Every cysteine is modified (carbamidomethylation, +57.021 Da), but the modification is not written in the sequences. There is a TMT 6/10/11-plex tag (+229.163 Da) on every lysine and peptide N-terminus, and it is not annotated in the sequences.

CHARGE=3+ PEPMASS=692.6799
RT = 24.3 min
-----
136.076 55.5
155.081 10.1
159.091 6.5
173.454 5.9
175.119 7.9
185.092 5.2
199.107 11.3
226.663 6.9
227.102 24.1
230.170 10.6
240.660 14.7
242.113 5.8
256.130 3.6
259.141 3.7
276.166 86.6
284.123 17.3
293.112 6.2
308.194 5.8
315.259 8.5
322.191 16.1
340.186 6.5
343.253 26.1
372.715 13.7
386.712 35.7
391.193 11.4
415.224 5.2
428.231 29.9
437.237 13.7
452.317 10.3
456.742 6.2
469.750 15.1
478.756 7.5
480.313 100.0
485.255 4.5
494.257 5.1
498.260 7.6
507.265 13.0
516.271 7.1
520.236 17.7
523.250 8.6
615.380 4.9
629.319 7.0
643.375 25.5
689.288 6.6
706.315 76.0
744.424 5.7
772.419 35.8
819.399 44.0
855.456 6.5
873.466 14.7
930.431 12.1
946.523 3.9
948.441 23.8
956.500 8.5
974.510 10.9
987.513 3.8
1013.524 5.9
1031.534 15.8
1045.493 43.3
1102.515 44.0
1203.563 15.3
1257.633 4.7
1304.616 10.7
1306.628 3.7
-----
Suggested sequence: IHYETTGPEIWEDTR (confidence 99%)
Mods: only the fixed ones
Theoretical neutral mass: 2075.0163 Da
Precursor error: +0.8 ppm
Bonds covered: 14 of 14
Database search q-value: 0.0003
From protein: Cysteine synthase, chloroplastic/chromoplastic (OASB, P47999)
Protein's organism: Arabidopsis thaliana
Assignments:
136.08  imm(Y)
155.08  internal GP
159.09  imm(W)
175.12  y1
199.11  internal PE-28
227.10  internal PE
230.17  cleaved tag
240.66  b2^2+
256.13  internal TGP
259.14  y2-17
276.17  y2
284.12  internal GPE
293.11  internal YE
315.26  a1
322.19  b3^2+
340.19  internal PEI
343.25  b1
386.71  b4^2+
391.19  y3
428.23  b5-18^2+
437.24  b5^2+
452.32  a2
478.76  b6-18^2+
480.31  b2
507.27  b7-18^2+
516.27  b7^2+
520.24  y4
523.25  y8^2+
615.38  a3
629.32  b9^2+
643.38  b3
689.29  y5-17
706.32  y5
744.42  a4
772.42  b4
819.40  y6
855.46  b5-18
873.47  b5
930.43  y7-18
946.52  a6
948.44  y7
956.50  b6-18
974.51  b6
1013.52  b7-18
1031.53  b7
1045.49  y8
1102.52  y9
1203.56  y10
1257.63  b9
1304.62  y11

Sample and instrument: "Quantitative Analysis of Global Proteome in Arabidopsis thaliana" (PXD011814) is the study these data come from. The sample was obtained from Arabidopsis thaliana. Digested with trypsin. Acquisition: HCD on Q Exactive.